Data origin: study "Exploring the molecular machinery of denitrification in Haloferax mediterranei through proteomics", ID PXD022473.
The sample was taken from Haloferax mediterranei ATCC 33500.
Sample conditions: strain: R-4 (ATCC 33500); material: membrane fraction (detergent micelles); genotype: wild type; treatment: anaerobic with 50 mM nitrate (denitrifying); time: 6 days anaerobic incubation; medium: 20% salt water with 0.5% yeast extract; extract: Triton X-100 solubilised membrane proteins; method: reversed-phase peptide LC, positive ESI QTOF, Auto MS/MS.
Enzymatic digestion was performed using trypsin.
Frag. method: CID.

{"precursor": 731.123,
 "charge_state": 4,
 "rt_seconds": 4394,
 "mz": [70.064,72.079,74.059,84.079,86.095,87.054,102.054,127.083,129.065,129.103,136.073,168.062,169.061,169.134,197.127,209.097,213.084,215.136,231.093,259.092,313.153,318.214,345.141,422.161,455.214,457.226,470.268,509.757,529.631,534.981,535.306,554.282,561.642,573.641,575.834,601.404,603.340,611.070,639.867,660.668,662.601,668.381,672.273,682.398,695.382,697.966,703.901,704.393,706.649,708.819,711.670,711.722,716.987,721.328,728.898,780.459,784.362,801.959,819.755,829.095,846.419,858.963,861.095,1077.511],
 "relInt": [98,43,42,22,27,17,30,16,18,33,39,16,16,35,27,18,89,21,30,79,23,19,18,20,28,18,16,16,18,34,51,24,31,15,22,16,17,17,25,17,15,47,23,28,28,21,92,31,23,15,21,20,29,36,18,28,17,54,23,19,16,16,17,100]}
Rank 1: EEYPDIEVTENPVAGGAGQNLHAVIKK(carb)
Conf.: 25%
Other contenders: EEYPDIEVTENPVAGGAGQNLHAVIK(carb)K (prob. 15%)
Too few site-determining ions to place the modification firmly.
Measured neutral mass: 2920.463 Da
Ions assigned under the best match: 70.064 is imm P, 72.079 is imm V, 74.059 is imm T, 84.079 is imm K-NH3, 86.095 is imm L/I, 102.054 is a1, 136.073 is imm Y, 231.093 is a2, 259.092 is b2, 318.214 is y2, 345.141 is int(TEN), 422.161 is b3, 455.214 is int(PDIE), 534.981 is y16(3+), 554.282 is int(PDIEV), 575.834 is y10(2+), 601.404 is y5, 639.867 is y12(2+), 668.381 is y13(2+), 695.382 is y14-NH3(2+), 703.901 is y14(2+), 801.959 is y16(2+), 858.963 is y17(2+)